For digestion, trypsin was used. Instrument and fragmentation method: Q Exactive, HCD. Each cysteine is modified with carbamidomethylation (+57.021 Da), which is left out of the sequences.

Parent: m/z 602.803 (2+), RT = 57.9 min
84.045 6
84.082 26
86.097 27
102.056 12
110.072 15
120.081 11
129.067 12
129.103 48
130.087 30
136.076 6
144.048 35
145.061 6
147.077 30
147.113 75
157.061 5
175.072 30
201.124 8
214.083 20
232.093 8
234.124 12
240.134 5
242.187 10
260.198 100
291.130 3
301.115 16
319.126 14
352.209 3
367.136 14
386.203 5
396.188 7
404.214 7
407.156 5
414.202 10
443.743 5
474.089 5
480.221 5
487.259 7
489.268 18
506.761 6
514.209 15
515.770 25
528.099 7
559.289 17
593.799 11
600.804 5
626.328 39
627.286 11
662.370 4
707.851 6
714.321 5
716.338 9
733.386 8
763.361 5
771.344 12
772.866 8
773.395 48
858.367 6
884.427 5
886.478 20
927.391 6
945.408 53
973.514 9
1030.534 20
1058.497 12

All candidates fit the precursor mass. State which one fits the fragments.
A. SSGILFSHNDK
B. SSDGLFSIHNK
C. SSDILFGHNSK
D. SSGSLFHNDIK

D, SSGSLFHNDIK. Matches (b and y ions) = 9 for A, 6 for B, 6 for C and 18 for D.

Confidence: 99%
Peak identities:
* 260.198 = y2
* 147.113 = y1
* 945.408 = b9
* 773.395 = y6
* 129.103 = y1-H2O
* 626.328 = y5
* 130.087 = y1-NH3
* 147.077 = a2
* 175.072 = b2
* 86.097 = imm L/I
* 84.082 = imm K-NH3
* 515.770 = y9²⁺
* 1030.534 = y9
* 886.478 = y7
* 214.083 = b3-H2O
* 489.268 = y4
* 559.289 = y10²⁺
* 301.115 = b4-H2O
* 514.209 = internal FHND
* 110.072 = imm H
* 319.126 = b4
* 367.136 = internal HND
* 1058.497 = b10
* 593.799 = parent-H2O²⁺
* 120.081 = imm F
* 242.187 = y2-H2O
* 414.202 = b5-H2O
* 716.338 = b7
* 973.514 = y8
* 201.124 = internal SL
* 232.093 = b3
* 487.259 = y8²⁺
* 145.061 = internal SG
* 927.391 = b9-H2O
* 506.761 = y9-H2O²⁺
* 157.061 = b2-H2O
* 480.221 = internal HNDI
* 443.743 = y7²⁺
* 291.130 = a4